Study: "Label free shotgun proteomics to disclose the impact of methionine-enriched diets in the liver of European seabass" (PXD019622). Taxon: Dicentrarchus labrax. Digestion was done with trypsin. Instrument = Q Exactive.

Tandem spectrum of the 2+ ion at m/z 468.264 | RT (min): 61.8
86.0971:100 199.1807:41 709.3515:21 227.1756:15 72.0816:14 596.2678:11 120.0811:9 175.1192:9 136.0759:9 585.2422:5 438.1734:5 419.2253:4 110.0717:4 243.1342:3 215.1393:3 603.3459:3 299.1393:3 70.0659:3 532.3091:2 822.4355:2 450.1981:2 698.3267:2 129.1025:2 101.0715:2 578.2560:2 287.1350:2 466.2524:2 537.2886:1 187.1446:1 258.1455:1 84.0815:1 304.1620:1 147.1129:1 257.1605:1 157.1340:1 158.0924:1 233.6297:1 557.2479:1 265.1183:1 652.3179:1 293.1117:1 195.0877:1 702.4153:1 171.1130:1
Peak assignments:
175.1192	y1 +R
304.1620	y2 +E
596.2678	y4 +EY
709.3515	y5 +L
822.4355	y6 +L
227.1756	b2 +LL
158.0924	y1-17
287.1350	y2-17
450.1981	y3-17
578.2560	y4-18
199.1807	a2
215.1393	int. LE-28
243.1342	int. LE
265.1183	int. EY-28
293.1117	int. EY
86.0971	immonium L/I
136.0759	immonium Y
Proposed peptide: LLLEYER - near certain, 98%
Chemical formula: C43H70N10O13 | Matched intensity: 75% | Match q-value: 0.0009 | Precursor neutral mass: 934.513 Da | Order not fixed by the main ion series: E4-Y5
Probable co-eluting peptide: HGDQFLVALGSQK, charge 3, m/z 467.25; its peaks: y1 147.1129, b2 195.0877, y4 419.2253, b4 438.1734, y5 532.3091, b5 585.2422, y6 603.3459, b6 698.3267, y7 702.4153